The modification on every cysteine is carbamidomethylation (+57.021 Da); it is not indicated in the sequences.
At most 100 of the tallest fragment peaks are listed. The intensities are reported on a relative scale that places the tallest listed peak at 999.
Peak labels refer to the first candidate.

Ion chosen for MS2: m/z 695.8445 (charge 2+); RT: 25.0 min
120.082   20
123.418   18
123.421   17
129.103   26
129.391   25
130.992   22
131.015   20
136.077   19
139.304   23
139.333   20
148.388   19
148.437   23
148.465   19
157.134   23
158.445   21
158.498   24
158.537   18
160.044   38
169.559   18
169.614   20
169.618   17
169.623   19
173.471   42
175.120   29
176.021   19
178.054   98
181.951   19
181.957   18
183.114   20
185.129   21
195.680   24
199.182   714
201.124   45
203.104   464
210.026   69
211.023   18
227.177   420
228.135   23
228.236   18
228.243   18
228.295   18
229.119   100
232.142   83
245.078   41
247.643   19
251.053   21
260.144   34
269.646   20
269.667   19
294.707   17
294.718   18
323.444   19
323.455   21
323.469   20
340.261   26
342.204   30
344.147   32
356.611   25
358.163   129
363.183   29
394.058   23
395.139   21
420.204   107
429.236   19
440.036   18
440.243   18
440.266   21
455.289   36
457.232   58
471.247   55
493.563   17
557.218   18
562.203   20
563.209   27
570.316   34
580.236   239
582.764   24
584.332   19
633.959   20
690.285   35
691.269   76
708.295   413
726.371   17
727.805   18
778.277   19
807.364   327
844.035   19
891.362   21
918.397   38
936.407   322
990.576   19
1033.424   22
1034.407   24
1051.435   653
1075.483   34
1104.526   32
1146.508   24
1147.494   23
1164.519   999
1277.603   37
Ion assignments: y1 at 175.120 | a2 at 199.182 | int(LD-CO) at 201.124 | b2 at 227.177 | int(VQ) at 228.135 | int(LD) at 229.119 | y2 at 232.142 | int(DE) at 245.078 | b3 at 340.261 | int(ILD) at 342.204 | int(DEV) at 344.147 | int(LDE) at 358.163 | y3 at 363.183 | y4 at 420.204 | b4 at 455.289 | int(LDEV) at 457.232 | int(ILDE) at 471.247 | y5-NH3 at 563.209 | y5 at 580.236 | y10++ at 582.764 | b5 at 584.332 | y6-NH3 at 691.269 | y6 at 708.295 | y7 at 807.364 | y8-H2O at 918.397 | y8 at 936.407 | y9-H2O at 1033.424 | y9-NH3 at 1034.407 | y9 at 1051.435 | y10-H2O at 1146.508 | y10-NH3 at 1147.494 | y10 at 1164.519 | y11 at 1277.603
Best match: LILDEVQCGMGR (confidence 0.99)
Chemical formula: C57H99N17O19S2; Calculated mass: 1389.6745 Da; Share of listed intensity explained: 72%; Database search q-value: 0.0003; Observed mass: 1389.674 Da; Peptide ends: one end was not made by the enzyme; Order taken from the database: none

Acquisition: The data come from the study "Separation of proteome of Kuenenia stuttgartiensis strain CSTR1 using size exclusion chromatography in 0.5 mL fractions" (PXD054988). The sample was obtained from Candidatus Kuenenia stuttgartensis. Conditions of this sample: run type: fraction series; strain: CSTR1; material: cell extract; extract: size exclusion fraction F17 (0.5 mL); fraction: F17. Proteins were subjected to digestion with trypsin. MS instrument: Orbitrap Fusion | fragmentation: HCD.